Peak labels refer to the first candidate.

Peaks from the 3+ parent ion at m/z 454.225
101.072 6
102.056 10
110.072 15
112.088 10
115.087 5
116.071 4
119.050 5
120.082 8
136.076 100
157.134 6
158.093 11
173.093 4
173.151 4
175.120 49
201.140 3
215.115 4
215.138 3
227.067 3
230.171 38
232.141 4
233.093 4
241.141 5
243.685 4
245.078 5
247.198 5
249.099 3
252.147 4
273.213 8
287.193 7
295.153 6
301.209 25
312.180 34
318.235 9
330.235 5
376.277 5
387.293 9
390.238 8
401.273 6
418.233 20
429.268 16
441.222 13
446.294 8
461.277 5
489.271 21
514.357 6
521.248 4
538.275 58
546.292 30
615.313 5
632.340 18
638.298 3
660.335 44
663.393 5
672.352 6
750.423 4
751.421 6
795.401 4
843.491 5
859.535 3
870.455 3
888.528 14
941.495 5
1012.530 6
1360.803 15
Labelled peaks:
175.120 → y1 +R
312.180 → y2 +H
441.222 → y3 +E
538.275 → y4 +P
287.193 → b1 +(+229.16)-G
418.233 → b2 +M
489.271 → b3 +A
546.292 → b4 +G
660.335 → b5 +N
158.093 → y1-NH3
295.153 → y2-NH3
521.248 → y4-NH3
390.238 → a2
461.277 → a3
632.340 → a5
102.056 → imm E
110.072 → imm H
112.088 → imm R-NH3
136.076 → imm Y
230.171 → intact tag
Sequence: (+229.16)-GMAGNYPEHR, probability 0.99
Molecular formula: C55[13C]4H90N17[15N]O17S
From protein: Elongation factor G (fusA, Q0K611)
Location: 74-83
Organism: Cupriavidus necator
Residues whose order the peaks leave open: none

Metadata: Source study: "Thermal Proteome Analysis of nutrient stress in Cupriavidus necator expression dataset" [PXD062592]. Sample species: Cupriavidus necator H16. Experimental condition: strain: H16; material: cells. Digestion was done with trypsin. Acquired on Q Exactive. Peaks come from MaxQuant's processed lists, in which most multiply charged fragments are given as 1+.